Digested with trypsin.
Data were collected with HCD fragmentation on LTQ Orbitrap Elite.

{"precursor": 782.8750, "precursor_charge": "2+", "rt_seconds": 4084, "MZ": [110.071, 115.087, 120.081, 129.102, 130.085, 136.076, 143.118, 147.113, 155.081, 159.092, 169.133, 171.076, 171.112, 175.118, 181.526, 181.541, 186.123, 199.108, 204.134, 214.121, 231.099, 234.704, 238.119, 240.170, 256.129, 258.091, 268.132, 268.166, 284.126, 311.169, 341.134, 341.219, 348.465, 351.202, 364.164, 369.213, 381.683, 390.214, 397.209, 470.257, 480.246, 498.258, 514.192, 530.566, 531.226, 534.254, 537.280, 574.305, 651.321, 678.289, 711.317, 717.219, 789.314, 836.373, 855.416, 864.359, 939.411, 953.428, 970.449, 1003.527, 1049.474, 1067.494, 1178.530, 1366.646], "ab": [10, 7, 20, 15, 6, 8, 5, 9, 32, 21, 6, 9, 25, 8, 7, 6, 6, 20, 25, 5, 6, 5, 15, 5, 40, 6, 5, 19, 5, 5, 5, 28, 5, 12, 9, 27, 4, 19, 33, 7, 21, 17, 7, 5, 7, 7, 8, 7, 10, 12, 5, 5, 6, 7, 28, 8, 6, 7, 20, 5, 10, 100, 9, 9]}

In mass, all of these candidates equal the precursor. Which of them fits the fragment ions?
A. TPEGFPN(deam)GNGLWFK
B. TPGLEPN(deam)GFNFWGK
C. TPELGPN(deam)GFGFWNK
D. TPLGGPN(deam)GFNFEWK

B (TPGLEPN(deam)GFNFWGK).

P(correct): 99%
Identified fragments:
mz,ion
120.081,imm. F
129.102,y1-H2O
130.085,y1-NH3
147.113,y1
155.081,int(PG)
159.092,imm. W
171.112,a2
186.123,y2-H2O
199.108,b2
204.134,y2
238.119,b3-H2O
256.129,b3
268.166,int(PGL)
341.219,a4
351.202,b4-H2O
369.213,b4
390.214,y3
397.209,int(PGLE)
480.246,b5-H2O
498.258,b5
534.254,y9^2+
537.280,y4
651.321,y5
678.289,int(PN(deam)GFNF)
855.416,y7
970.449,y8
1067.494,y9
1178.530,y10-H2O
1366.646,y12